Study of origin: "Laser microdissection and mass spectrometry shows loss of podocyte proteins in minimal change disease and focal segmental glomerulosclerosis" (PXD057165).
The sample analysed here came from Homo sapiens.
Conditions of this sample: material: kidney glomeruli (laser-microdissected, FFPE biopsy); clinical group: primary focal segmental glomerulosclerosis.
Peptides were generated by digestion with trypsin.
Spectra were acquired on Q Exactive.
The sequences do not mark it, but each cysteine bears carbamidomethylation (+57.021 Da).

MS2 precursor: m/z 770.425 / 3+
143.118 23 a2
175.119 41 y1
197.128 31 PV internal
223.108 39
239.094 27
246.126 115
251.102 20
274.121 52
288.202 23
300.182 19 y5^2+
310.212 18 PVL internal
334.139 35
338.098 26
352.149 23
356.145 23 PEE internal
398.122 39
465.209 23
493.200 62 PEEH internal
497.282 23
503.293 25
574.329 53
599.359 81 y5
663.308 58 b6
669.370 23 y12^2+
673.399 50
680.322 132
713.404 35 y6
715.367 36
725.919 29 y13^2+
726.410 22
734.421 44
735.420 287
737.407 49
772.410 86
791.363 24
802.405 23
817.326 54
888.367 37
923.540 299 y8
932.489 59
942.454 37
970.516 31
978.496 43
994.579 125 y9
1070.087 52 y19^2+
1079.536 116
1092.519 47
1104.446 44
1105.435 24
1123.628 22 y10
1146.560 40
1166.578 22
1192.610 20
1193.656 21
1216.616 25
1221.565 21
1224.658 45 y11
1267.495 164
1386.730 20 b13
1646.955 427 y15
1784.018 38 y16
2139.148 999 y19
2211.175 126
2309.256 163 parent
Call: VAPEEHPVLLTEAPLNPK(+14.02)ANR [85%]; or none of these [15%]
PTMs: methylation on K18 | Share of listed intensity explained: 54% | Measured neutral mass: 2308.253 Da